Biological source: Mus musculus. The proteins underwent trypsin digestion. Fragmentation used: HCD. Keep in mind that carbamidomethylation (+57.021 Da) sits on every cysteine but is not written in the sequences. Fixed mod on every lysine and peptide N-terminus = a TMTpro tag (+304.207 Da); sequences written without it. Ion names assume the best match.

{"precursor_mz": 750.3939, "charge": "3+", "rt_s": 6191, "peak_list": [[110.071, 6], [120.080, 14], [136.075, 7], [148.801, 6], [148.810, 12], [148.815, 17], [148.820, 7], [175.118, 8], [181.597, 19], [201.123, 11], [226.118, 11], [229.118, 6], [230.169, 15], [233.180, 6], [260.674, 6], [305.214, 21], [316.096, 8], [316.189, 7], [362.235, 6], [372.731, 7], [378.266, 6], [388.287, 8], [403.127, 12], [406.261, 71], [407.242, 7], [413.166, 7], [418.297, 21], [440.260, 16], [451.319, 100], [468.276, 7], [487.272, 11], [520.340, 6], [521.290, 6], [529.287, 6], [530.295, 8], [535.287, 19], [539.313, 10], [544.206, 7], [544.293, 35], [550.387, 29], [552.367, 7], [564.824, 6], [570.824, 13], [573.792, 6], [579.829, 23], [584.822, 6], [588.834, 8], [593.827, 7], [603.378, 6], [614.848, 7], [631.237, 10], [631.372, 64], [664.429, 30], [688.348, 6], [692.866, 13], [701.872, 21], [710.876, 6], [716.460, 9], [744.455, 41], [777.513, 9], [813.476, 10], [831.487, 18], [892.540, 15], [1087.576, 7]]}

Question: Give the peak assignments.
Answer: [(451.319, "y1"), (550.387, "y2"), (664.429, "y3"), (777.513, "y4"), (892.540, "y5"), (406.261, "b1"), (631.372, "b3"), (744.455, "b4"), (831.487, "b5"), (813.476, "b5-H2O"), (378.266, "a1"), (603.378, "a3"), (716.460, "a4"), (201.123, "IS internal"), (226.118, "PQ internal"), (229.118, "DI internal"), (305.214, "cleaved tag")]

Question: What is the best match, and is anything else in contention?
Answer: {"TPQISMS(ph)DIDLNVK": "90%", "TPQIS(ph)MSDIDLNVK": "10%"}